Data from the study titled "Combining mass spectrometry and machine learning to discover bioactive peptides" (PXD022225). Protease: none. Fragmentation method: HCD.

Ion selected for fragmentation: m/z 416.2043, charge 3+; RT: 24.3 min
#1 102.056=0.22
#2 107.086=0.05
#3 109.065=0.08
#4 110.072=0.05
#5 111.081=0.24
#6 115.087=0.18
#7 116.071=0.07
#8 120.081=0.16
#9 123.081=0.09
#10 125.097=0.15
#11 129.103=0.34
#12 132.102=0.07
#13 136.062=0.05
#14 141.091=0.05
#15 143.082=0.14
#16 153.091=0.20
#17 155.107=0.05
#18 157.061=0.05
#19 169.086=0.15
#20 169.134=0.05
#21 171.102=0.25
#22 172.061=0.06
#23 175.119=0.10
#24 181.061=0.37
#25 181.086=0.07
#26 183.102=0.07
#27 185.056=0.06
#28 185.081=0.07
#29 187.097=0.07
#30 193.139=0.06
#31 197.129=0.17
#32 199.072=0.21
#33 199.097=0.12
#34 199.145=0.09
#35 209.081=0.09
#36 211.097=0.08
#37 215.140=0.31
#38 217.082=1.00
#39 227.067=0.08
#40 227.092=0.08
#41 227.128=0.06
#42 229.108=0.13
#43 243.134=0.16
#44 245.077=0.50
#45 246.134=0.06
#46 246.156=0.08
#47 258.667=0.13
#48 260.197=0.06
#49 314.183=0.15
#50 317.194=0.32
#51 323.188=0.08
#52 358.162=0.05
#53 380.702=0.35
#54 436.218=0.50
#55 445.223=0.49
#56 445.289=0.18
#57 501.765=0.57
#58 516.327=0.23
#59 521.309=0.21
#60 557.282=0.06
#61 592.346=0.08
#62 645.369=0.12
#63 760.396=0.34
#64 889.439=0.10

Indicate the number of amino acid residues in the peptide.
It contains 11 residues.

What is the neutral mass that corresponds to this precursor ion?
From (m/z − 1.00728) × 3 we get 1245.591 Da.

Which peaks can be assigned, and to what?
175.119 → y1
246.156 → y2
317.194 → y3
445.289 → y4
516.327 → y5
258.667 → y5++
645.369 → y6
323.188 → y6++
760.396 → y7
380.702 → y7++
889.439 → y8
445.223 → y8++
501.765 → y9++
245.077 → b2
358.162 → b3
314.183 → y6-H2O++
436.218 → y8-H2O++
557.282 → y10-H2O++
227.067 → b2-H2O
217.082 → a2
115.087 → internal AA-CO
143.082 → internal AA
215.140 → internal EL-CO
243.134 → internal EL
102.056 → immonium E

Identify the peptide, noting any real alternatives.
DELEDEAKAAR
Confidence: 99%

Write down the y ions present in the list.
y1, y2, y3, y4, y5, y6, y7, y8 and y9.

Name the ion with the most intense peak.
The peak at m/z 217.082 belongs to a2, i.e. the first 2 residues (DE), charge 1+, minus CO.

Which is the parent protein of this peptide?
Cytochrome c oxidase assembly factor 3 homolog, mitochondrial (Coa3, Q9D2R6), residues 86 to 96.